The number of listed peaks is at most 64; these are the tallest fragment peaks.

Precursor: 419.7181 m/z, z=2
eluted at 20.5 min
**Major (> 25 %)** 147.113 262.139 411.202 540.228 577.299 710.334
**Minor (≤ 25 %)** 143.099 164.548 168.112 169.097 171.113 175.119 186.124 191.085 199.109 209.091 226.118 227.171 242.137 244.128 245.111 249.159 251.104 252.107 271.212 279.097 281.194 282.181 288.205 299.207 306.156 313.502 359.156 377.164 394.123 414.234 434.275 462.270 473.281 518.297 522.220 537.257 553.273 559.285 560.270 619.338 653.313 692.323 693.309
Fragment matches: y1+ at 147.113; y2+ at 262.139; y3+ at 377.164; y4+ at 540.228; y5+ at 653.313; y6+ at 710.334; b2+ at 186.124; b3+ at 299.207; b4+ at 462.270; b5+ at 577.299; b6+ at 692.323; y2-H2O+ at 244.128; y2-NH3+ at 245.111; y3-H2O+ at 359.156; y4-H2O+ at 522.220; y6-NH3+ at 693.309; b2-H2O+ at 168.112; b2-NH3+ at 169.097; b3-H2O+ at 281.194; b3-NH3+ at 282.181; b5-H2O+ at 559.285; b5-NH3+ at 560.270; a3+ at 271.212; a4+ at 434.275; p-NH3++ at 411.202; GI internal at 171.113; YD-CO internal at 251.104; YD internal at 279.097; YDD internal at 394.123
Putative peptide: KGIYDDK - 99%
Formula: C37H59N9O13 | Monoisotopic mass: 837.4232 Da | Precursor neutral mass: 837.422 Da

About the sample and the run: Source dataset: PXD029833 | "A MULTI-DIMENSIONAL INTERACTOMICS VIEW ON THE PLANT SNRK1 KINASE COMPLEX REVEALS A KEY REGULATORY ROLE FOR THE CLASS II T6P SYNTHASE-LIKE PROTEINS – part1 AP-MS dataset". Sampled organism(s): Arabidopsis thaliana. The sample was digested using trypsin.